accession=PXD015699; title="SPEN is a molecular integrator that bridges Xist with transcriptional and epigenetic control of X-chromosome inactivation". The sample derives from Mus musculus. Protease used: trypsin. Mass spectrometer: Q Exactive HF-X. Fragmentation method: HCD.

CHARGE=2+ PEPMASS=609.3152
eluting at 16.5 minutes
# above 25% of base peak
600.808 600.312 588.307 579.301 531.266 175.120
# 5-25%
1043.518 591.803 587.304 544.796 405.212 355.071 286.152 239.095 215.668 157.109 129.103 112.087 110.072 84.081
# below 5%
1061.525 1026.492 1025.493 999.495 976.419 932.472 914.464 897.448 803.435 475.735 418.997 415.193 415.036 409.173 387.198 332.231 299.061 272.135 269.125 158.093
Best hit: EREIRETER (99%)
Elemental formula: C48H84N18O19
Calculated monoisotopic mass: 1216.6160 Da
Intensity explained: 63%
Bonds covered: 6 of 8
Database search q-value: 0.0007
Matched peaks: 112.09 [immonium R-NH3], 157.11 [y1-H2O], 158.09 [y1-NH3], 175.12 [y1], 269.13 [b2-NH3], 286.15 [b2], 387.20 [a3], 405.21 [y3], 415.19 [b3], 544.80 [y8 2+], 600.31 [p-H2O 2+], 600.81 [p-NH3 2+], 803.44 [y6], 897.45 [b7-NH3], 914.46 [b7], 932.47 [y7], 1025.49 [b8-H2O], 1026.49 [b8-NH3], 1043.52 [b8]